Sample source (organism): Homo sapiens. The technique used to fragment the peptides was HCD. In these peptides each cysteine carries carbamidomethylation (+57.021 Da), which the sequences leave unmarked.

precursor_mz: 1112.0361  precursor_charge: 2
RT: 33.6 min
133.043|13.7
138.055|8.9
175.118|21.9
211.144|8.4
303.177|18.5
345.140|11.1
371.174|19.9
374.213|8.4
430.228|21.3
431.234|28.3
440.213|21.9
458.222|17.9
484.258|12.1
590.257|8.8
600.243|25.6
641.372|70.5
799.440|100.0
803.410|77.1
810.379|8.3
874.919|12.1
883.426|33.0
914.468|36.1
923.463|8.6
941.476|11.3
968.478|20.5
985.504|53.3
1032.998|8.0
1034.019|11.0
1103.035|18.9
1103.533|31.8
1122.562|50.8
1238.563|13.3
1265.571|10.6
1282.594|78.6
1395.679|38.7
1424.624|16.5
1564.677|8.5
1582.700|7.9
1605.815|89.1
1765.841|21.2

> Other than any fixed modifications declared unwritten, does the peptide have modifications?
No modifications to list.

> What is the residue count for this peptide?
A total of 22 residues.

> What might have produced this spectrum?
GTEGLCPLLCHADGTPLGAGAR - 99%

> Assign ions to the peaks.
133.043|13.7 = C(cam) immonium
138.055|8.9 = ?
175.118|21.9 = y1
211.144|8.4 = internal PL
303.177|18.5 = y3
345.140|11.1 = b4
371.174|19.9 = internal LCP
374.213|8.4 = y4
430.228|21.3 = a5
431.234|28.3 = y5
440.213|21.9 = b5-H2O
458.222|17.9 = b5
484.258|12.1 = internal LCPL
590.257|8.8 = ?
600.243|25.6 = b6-H2O
641.372|70.5 = y7
799.440|100.0 = y9
803.410|77.1 = y16++
810.379|8.3 = b8-H2O
874.919|12.1 = y17-NH3++
883.426|33.0 = y17++
914.468|36.1 = y10
923.463|8.6 = b9-H2O
941.476|11.3 = b9
968.478|20.5 = y19++
985.504|53.3 = y11
1032.998|8.0 = y20++
1034.019|11.0 = ?
1103.035|18.9 = p-H2O++
1103.533|31.8 = p-H2O++ M+1
1122.562|50.8 = y12
1238.563|13.3 = b11
1265.571|10.6 = y13-NH3
1282.594|78.6 = y13
1395.679|38.7 = y14
1424.624|16.5 = b13
1564.677|8.5 = b15-H2O
1582.700|7.9 = b15
1605.815|89.1 = y16
1765.841|21.2 = y17